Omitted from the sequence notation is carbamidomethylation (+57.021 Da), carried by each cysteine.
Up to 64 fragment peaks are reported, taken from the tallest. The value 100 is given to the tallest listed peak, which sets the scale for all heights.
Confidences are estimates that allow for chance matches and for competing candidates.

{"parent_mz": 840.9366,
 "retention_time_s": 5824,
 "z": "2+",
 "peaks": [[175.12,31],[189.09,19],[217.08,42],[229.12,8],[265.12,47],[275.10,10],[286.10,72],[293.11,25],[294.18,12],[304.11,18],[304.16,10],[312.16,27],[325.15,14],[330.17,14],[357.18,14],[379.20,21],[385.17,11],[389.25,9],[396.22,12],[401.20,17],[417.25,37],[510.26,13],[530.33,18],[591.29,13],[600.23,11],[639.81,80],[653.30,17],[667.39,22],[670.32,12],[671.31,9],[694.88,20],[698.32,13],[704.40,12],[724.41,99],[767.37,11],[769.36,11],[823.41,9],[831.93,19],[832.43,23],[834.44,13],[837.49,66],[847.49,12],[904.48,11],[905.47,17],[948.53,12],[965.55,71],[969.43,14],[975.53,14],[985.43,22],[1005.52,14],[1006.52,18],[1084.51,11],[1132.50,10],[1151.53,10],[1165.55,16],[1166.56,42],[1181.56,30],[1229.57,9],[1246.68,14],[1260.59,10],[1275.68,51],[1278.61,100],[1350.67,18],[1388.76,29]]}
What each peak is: y6 (724.41); y8 (965.55); y7 (837.49); y11 (1275.68); a2 (265.12); y3 (417.25); y1 (175.12); y12 (1388.76); b2 (293.11); prec-NH3^2+ (832.43); y5 (667.39); y12^2+ (694.88); prec-H2O^2+ (831.93); y4 (530.33); int(LD[Dehydrated]N) (325.15); b6-H2O (698.32); y8-NH3 (948.53); b5-NH3 (600.23); y2 (304.16); b2-H2O (275.10)
Peptide call: EYLD[Dehydrated]NVQLGHILER
Posterior probability: 0.85
Molecular formula: C75H117N21O23
Calculated mass: 1679.8631 Da
Explained intensity: 41%
Backbone bonds with an ion: 10 of 13
Protein: ATP-binding cassette sub-family D member 3 (ABCD3, P28288)
Residues: 544-557
Taxon: Homo sapiens
Measured neutral mass: 1679.859 Da
Residues whose order the peaks leave open: E1-Y2, D4-V6

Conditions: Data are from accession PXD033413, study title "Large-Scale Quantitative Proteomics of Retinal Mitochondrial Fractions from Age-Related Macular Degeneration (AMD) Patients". The sample under study is from Homo sapiens. Conditions of this sample: material: retinal pigment epithelium, organelle-enriched fraction; clinical group: no AMD (Minnesota Grading System stage 1). Digested with trypsin. Recorded on Orbitrap Fusion Lumos.